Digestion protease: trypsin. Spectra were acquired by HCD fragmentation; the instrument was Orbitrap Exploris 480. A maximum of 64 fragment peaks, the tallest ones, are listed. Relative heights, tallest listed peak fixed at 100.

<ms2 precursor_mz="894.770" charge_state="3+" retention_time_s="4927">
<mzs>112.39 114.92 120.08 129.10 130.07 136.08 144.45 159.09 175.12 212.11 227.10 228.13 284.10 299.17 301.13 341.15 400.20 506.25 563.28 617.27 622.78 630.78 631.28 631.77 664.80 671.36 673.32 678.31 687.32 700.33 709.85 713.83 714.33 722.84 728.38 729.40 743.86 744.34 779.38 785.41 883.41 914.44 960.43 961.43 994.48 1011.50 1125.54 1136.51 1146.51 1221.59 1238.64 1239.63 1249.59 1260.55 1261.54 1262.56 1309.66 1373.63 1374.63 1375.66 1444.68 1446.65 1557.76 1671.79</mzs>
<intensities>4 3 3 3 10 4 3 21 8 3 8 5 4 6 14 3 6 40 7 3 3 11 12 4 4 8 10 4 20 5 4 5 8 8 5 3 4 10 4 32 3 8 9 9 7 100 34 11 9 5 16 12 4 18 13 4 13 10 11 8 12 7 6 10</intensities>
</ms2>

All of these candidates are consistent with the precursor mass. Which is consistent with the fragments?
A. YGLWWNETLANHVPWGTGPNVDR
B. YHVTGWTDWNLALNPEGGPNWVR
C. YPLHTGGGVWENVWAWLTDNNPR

It's B: YHVTGWTDWNLALNPEGGPNWVR. Matched b and y fragment ions: 1 for A, 25 for B and 1 for C.

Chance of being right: 0.99
Labelled peaks: 136.08 [imm Y] | 159.09 [imm W] | 175.12 [y(1)] | 212.11 [NP internal] | 227.10 [PE internal] | 228.13 [NL internal] | 299.17 [NLA internal] | 301.13 [b(2)] | 341.15 [NPE internal] | 400.20 [b(3)] | 506.25 [y(9)++] | 563.28 [y(10)++] | 630.78 [b(10)++] | 631.28 [b(10)++ isotope] | 671.36 [y(5)] | 678.31 [b(11)-H2O++] | 687.32 [b(11)++] | 713.83 [b(12)-H2O++] | 714.33 [b(12)-NH3++] | 722.84 [b(12)++] | 728.38 [y(6)] | 744.34 [b(6)] | 779.38 [b(13)++] | 785.41 [y(7)] | 914.44 [y(8)] | 960.43 [b(8)] | 961.43 [b(8) isotope] | 994.48 [y(9)-NH3] | 1011.50 [y(9)] | 1125.54 [y(10)] | 1146.51 [b(9)] | 1221.59 [y(11)-NH3] | 1238.64 [y(11)] | 1260.55 [b(10)] | 1309.66 [y(12)] | 1373.63 [b(11)] | 1374.63 [b(11) isotope] | 1444.68 [b(12)] | 1557.76 [b(13)] | 1671.79 [b(14)]